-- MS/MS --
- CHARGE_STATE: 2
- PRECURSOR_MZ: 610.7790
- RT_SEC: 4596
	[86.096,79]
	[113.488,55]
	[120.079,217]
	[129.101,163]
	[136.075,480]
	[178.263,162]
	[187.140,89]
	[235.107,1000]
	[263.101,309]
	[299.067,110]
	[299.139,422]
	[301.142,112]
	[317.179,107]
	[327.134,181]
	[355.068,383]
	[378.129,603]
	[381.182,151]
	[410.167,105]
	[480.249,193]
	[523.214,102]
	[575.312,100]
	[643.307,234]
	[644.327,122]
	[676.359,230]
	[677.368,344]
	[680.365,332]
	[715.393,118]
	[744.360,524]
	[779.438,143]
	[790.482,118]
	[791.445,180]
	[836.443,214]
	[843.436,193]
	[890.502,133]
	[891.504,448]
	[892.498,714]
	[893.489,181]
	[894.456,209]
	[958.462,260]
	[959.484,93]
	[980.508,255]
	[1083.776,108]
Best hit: DFDVTYVM[Oxidation]SK (firm, 99%)
Formula: C54H81N11O19S
Error: +0.3 ppm
Intensity explained: 47%
Bonds covered: 6 of 9
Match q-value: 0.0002
Residues whose order the peaks leave open: D1-F2, M8-K10
Explained peaks:
  120.079 imm(F)
  129.101 y_1-H2O
  136.075 imm(Y)
  235.107 a_2
  263.101 b_2
  378.129 b_3
  381.182 y_3
  480.249 y_4
  643.307 y_5
  680.365 y_6-CH4SO
  744.360 y_6
  843.436 y_7
  894.456 y_8-CH4SO
  958.462 y_8

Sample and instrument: Recorded for this sample: organism: Saccharomyces cerevisiae. Digestion enzyme: trypsin. The technique used to fragment the peptides was HCD.